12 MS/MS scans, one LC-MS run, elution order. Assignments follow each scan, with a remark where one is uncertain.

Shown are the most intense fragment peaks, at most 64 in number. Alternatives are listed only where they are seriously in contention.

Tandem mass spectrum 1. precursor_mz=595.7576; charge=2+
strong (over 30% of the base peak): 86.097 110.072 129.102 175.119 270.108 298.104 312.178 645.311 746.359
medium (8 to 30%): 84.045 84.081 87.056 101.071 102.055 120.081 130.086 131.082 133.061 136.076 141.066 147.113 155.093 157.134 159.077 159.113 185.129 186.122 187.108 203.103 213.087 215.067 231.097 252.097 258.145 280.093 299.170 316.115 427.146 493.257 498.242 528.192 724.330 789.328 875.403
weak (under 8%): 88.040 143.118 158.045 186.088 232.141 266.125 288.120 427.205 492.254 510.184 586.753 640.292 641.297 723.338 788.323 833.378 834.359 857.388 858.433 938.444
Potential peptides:
1) [+27.9949]-EGTETFADHR (very likely)
Identified fragments: 312.18 y2 | 110.07 imm H | 746.36 y6 | 175.12 y1 | 298.10 b3-H2O | 645.31 y5 | 498.24 y4 | 875.40 y7 | 427.15 b4-H2O | 316.12 b3 | 102.06 imm E | 84.05 imm E-H2O | 141.07 int. GT-H2O | 159.08 int. GT | 203.10 int. TE-CO | 215.07 b2 | 131.08 int. GT-CO | 231.10 int. TE | 120.08 imm F | 213.09 int. TE-H2O | 528.19 b5-H2O | 158.05 b1 | 427.21 y3 | 288.12 a3 | 88.04 imm D | 857.39 y7-H2O | 586.75 prec-H2O++

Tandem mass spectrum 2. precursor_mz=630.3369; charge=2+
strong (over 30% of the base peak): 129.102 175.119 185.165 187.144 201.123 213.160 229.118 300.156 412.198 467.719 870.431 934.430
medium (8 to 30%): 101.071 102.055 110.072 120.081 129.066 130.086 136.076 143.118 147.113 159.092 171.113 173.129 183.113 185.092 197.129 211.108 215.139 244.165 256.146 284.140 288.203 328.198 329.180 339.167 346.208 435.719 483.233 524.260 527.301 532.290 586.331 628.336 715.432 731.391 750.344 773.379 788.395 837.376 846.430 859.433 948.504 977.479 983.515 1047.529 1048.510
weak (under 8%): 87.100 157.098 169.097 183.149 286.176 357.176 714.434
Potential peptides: no reliable match

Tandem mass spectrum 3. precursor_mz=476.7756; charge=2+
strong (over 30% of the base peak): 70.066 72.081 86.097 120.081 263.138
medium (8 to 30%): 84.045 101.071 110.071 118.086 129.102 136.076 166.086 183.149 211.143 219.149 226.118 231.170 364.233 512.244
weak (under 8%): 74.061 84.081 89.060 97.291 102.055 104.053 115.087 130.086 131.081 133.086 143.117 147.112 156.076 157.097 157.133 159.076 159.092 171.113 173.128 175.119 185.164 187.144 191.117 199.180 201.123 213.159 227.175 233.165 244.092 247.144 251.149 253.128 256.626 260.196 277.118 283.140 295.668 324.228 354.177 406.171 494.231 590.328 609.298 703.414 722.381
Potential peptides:
1) ASAGPQPLLV (toss-up)
Identified fragments: 86.10 imm L/I | 70.07 imm P | 72.08 imm V | 118.09 y1 | 211.14 int. PL | 183.15 int. PL-CO | 84.05 imm Q-NH3 | 226.12 int. PQ | 231.17 y2 | 101.07 imm Q | 512.24 b6 | 159.08 b2 | 199.18 int. LL-CO | 213.16 y2-H2O | 283.14 int. GPQ | 494.23 b6-H2O | 324.23 int. PLL | 722.38 b8 | 227.18 int. LL | 131.08 a2 | 609.30 b7 | 354.18 int. AGPQ

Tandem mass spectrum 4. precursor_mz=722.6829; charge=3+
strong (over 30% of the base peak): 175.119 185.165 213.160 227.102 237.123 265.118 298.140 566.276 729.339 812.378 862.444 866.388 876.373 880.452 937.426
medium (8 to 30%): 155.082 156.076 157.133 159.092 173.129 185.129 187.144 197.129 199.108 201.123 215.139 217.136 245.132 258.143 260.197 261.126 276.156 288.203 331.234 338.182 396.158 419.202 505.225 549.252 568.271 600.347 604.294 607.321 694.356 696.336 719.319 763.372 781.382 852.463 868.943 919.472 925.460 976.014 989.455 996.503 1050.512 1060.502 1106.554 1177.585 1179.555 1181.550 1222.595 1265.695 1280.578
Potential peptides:
1) ALGLDHSSVPEALM[+15.9949]YPMYR (near certain)
Identified fragments: 566.28 y4 | 729.34 y5 | 880.45 b9 | 175.12 y1 | 862.44 b9-H2O | 876.37 y6 | 812.38 y6-CH4SO | 298.14 int. PEA | 157.13 a2 | 1177.59 b12 | 925.46 y7-CH4SO | 185.13 b2 | 1106.55 b11 | 781.38 b8 | 763.37 b8-H2O | 996.50 y8-CH4SO | 989.46 y7 | 1060.50 y8 | 852.46 a9 | 549.25 y4-NH3 | 694.36 b7 | 1222.60 y10-CH4SO | 338.18 y2 | 607.32 b6

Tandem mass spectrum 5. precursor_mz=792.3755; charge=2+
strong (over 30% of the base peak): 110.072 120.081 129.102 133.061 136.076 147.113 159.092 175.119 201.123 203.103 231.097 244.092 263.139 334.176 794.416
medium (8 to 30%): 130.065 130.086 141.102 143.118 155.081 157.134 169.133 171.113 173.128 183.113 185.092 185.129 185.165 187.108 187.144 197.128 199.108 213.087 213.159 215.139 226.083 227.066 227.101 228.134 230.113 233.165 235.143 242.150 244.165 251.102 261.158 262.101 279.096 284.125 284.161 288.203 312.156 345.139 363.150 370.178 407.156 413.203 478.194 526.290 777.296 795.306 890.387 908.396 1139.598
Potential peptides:
1) YDQATDTILTVTEN (near certain)
Identified fragments: 136.08 imm Y | 244.09 y2-H2O | 133.06 y1 | 363.15 y3 | 262.10 y2 | 890.39 b8-H2O | 407.16 b3 | 795.31 b7 | 908.40 b8 | 478.19 b4 | 777.30 b7-H2O | 345.14 y3-H2O | 251.10 a2 | 279.10 b2

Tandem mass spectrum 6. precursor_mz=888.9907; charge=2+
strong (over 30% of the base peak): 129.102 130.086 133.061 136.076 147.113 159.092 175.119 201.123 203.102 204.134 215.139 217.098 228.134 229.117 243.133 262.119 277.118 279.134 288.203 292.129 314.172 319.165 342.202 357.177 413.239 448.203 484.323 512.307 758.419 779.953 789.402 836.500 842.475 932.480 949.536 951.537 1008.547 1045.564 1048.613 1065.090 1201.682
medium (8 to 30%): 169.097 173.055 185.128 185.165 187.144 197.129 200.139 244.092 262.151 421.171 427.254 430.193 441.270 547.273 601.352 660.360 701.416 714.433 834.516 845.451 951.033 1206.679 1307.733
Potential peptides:
1) IENLTSAVN[+0.9840]SLNFIIK (very likely)
Identified fragments: 357.18 b3 | 129.10 y1-H2O | 243.13 b2 | 215.14 a2 | 949.54 y8 | 147.11 y1 | 130.09 y1-NH3 | 1048.61 y9 | 1206.68 y11 | 834.52 y7 | 1307.73 y12

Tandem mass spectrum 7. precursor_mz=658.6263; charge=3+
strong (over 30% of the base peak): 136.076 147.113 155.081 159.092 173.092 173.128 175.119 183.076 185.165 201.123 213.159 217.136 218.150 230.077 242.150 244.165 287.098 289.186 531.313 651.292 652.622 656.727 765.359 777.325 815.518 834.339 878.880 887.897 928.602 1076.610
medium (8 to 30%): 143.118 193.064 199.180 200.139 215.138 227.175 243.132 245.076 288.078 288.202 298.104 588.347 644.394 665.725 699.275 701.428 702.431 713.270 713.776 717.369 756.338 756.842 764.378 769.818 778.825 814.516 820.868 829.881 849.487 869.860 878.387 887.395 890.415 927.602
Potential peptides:
1) EADESLNFEEQILEAAK with a calcium ion in place of two protons (+37.947 Da); the site is not settled (very likely)
Identified fragments: 147.11 y1 | 173.09 a2 | 201.12 y2-NH3 | 289.19 y3 | 218.15 y2 | 652.62 prec-H2O+++ | 531.31 y5 | 765.36 y13++ | 887.90 y15++ isotope | 183.08 b2-H2O | 878.88 y15-NH3++ | 887.40 y15++ | 756.84 y13-NH3++ | 820.87 y14-H2O++ | 644.39 y6 | 200.14 y2-H2O | 298.10 b3-H2O | 829.88 y14++ | 878.39 y15-H2O++

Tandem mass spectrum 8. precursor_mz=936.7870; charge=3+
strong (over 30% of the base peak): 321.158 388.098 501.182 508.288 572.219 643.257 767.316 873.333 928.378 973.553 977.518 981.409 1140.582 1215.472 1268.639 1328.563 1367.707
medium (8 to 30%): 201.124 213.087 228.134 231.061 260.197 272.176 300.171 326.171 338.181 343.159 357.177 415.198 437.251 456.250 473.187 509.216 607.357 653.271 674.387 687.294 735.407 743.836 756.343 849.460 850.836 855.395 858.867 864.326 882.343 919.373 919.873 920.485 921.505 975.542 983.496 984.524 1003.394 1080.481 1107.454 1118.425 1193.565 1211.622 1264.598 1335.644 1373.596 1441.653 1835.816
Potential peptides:
1) GAVDIDDN[-17.0265]GYPDLIVGAYGANQVAVYR (likely)
Identified fragments: 977.52 y9 | 1268.64 y12 | 1140.58 y10 | 321.16 y2-NH3 | 1215.47 b12 | 1328.56 b13 | 1367.71 y13 | 508.29 y4 | 338.18 y2 | 849.46 y7 | 920.49 y8 | 1211.62 y11 | 607.36 y5 | 437.25 y3 | 228.13 b3 | 343.16 b4 | 326.17 int. PDL | 1003.39 b10 | 735.41 y6 | 1441.65 b14 | 456.25 b5

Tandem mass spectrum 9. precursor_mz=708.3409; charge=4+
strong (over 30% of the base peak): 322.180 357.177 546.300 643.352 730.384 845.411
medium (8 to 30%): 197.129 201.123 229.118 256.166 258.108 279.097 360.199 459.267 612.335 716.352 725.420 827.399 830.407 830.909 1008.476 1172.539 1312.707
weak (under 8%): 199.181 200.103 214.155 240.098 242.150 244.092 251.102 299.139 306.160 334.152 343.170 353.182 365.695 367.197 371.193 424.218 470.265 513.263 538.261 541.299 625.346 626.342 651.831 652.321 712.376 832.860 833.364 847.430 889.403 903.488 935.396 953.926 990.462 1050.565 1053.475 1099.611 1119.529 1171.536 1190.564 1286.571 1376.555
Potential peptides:
1) VEQIAAIAQELNELDYYDSPSVNAR with a sodium ion in place of a proton (+21.982 Da); the site is not settled (very likely)
Identified fragments: 643.35 y6 | 730.38 y7 | 845.41 y8 | 546.30 y5 | 322.18 y6++ | 357.18 b3 | 201.12 a2 | 229.12 b2 | 612.34 b6 | 1008.48 y9 | 459.27 y4 | 360.20 y3 | 258.11 int. EQ | 279.10 int. DY | 256.17 int. IAA | 827.40 y8-H2O | 1172.54 y21-NH3++ | 725.42 b7 | 214.16 int. QI-CO | 712.38 y7-H2O | 1171.54 y10 | 833.36 y14++ isotope | 240.10 int. EQ-H2O | 1286.57 y11 | 353.18 int. EQI-H2O | 242.15 int. QI | 541.30 b5 | 371.19 int. EQI | 251.10 int. DY-CO | 889.40 y15++ | 832.86 y14++ | 200.10 int. AQ | 365.70 y7++ | 953.93 y16++ | 1053.48 y18++ | 470.27 b4 | 343.17 y3-NH3 | 625.35 y6-H2O | 990.46 y9-H2O

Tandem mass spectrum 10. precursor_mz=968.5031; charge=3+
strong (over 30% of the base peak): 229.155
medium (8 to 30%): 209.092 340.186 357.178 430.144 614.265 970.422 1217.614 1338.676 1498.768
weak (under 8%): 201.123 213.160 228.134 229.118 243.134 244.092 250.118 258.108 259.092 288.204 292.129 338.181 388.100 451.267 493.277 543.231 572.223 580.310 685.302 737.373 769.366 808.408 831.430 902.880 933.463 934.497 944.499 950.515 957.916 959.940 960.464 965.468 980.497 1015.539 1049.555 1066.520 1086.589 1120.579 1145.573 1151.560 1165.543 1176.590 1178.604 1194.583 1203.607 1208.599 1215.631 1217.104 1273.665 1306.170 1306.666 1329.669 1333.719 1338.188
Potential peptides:
1) EGISQEALHTQM[+15.9949]LTAVQEISHLIEPL (toss-up)
Identified fragments: 229.16 y2 | 1217.61 b22++ isotope | 357.18 int. VQE | 340.19 y3-H2O | 1329.67 b24-NH3++ | 1273.67 b23++ | 1151.56 b21-H2O++ | 1217.10 b22++ | 1338.19 b24++ | 1208.60 b22-NH3++ | 1066.52 b10 | 338.18 int. ISH | 1194.58 b11 | 1086.59 y19-NH3++ | 769.37 b14-H2O++ | 965.47 b9 | 451.27 int. ISHL | 493.28 int. HLIE

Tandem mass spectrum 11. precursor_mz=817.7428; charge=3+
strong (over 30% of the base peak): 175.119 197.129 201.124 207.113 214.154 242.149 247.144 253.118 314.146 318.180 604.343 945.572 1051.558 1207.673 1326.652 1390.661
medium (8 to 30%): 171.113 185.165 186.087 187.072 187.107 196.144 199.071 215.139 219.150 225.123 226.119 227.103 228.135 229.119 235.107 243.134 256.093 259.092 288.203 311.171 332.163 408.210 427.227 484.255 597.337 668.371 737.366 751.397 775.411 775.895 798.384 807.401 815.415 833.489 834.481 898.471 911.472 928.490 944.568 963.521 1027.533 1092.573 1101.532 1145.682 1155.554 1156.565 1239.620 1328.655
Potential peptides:
1) NAQIGIAM[+15.9949]LVSVGNLEEAGESVSF (very likely)
Identified fragments: 253.12 y2 | 314.15 b3 | 242.15 int. GIA | 815.42 b8 | 235.11 y2-H2O | 597.34 b6 | 928.49 b9 | 427.23 b4 | 332.16 int. IAM[+15.9949] | 668.37 b7 | 186.09 b2 | 484.26 b5 | 798.38 b8-NH3 | 911.47 b9-NH3

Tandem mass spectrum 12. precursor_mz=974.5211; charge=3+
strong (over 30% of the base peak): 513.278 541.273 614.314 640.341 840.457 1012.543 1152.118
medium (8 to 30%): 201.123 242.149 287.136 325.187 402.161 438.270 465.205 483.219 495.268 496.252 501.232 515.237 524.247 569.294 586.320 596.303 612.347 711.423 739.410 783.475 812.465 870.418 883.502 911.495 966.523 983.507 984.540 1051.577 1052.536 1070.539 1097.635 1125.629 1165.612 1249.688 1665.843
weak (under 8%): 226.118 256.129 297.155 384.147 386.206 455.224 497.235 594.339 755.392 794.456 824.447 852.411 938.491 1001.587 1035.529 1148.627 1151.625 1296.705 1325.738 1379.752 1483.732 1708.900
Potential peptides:
1) VGSAADIPINISETDLSLLTATVVPPS[+27.9949]GR (long shot)
2) VGSAADIPINISETDLSLLTAT[+27.9949]VVPPSGR (long shot)
3) VGSAADIPINISETDLSLLT[+27.9949]ATVVPPSGR (long shot)
The peaks do not settle the modification site.
Identified fragments (top candidate): 541.27 y5 | 614.31 b7 | 640.34 y6 | 840.46 y8 | 1012.54 y10 | 911.50 y9 | 501.23 b6 | 596.30 b7-H2O | 483.22 b6-H2O | 1125.63 y11 | 739.41 y7 | 586.32 a7 | 325.19 int. PIN | 1051.58 b11 | 438.27 int. IPIN | 524.25 y5-NH3 | 287.14 int. GSAA | 1665.84 b17-H2O | 201.12 int. IS | 1483.73 b15 | 824.45 b9 | 938.49 b10 | 386.21 b5 | 1325.74 y13 | 297.16 b4-H2O | 226.12 b3-H2O

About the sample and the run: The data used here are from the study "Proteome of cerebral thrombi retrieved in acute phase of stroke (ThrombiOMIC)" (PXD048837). The origin of the sample is Homo sapiens. Conditions of this sample: material: cerebral thrombus; clinical group: acute ischemic stroke with large vessel occlusion; treatment: mechanical thrombectomy; extract: gel portion 130-40 kDa, in-gel tryptic digest. The digest was prepared with trypsin. How were the spectra acquired? On Q Exactive, using HCD.